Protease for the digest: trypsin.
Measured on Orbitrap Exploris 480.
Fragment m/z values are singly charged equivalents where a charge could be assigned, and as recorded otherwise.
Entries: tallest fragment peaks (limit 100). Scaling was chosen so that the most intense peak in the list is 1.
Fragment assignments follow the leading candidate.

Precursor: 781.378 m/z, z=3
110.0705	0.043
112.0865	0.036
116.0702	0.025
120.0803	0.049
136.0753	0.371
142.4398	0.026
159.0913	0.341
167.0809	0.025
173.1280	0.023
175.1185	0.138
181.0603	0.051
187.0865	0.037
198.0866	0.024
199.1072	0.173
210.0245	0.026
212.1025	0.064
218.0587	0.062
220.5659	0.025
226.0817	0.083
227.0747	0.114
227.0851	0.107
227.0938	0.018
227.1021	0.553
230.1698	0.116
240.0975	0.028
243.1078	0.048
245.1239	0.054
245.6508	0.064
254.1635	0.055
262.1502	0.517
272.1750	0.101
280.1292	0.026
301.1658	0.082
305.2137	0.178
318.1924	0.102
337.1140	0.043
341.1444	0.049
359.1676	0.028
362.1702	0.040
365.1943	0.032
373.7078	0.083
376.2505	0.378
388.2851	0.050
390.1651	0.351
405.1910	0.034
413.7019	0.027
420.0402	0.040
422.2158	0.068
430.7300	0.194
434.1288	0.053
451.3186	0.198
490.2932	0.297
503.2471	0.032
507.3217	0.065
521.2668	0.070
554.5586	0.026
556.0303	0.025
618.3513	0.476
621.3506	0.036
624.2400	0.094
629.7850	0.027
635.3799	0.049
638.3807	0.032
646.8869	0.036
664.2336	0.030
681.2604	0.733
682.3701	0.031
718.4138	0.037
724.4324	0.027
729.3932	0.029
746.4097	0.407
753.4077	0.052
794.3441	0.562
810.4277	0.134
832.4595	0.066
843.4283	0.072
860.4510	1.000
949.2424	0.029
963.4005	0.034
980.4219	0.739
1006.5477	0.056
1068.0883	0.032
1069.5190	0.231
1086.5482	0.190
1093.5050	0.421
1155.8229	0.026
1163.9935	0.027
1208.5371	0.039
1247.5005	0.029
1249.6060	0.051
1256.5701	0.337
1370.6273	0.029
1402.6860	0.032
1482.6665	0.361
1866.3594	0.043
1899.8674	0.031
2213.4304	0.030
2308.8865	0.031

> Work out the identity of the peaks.
y1 +R at 175.1185; y2 +S at 262.1502; y5 +C[Carbamidomethyl]SD at 624.2400; y6 +G at 681.2604; y7 +I at 794.3441; y8 +W at 980.4219; y9 +L at 1093.5050; y10 +Y at 1256.5701; y12 +PE at 1482.6665; b1 +[TMTpro]-A at 376.2505; b2 +N at 490.2932; b3 +Q at 618.3513; b4 +Q at 746.4097; b5 +N at 860.4510; b7 +PE at 1086.5482; b8 +Y at 1249.6060; y2-NH3 at 245.1239; y3-H2O at 359.1676; y6-NH3 at 664.2336; y8-NH3 at 963.4005; b5-NH3 at 843.4283; b7-NH3 at 1069.5190; a4 at 718.4138; a5 at 832.4595; internal PE-CO at 199.1072; internal NP at 212.1025; internal GC[Carbamidomethyl] at 218.0587; internal PE at 227.1021; internal NQ at 243.1078; internal NPE at 341.1444; internal PEY at 390.1651; internal PEYL at 503.2471; imm R-NH3 at 112.0865; imm Y at 136.0753; imm W at 159.0913; intact tag at 305.2137

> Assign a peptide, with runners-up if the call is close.
[TMTpro]-ANQQNPEYLWIGC[Carbamidomethyl]SDSR
Estimated confidence: 99%
Alternatives: none in contention

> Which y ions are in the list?
y1, y2, y5, y6, y7, y8, y9, y10 and y12.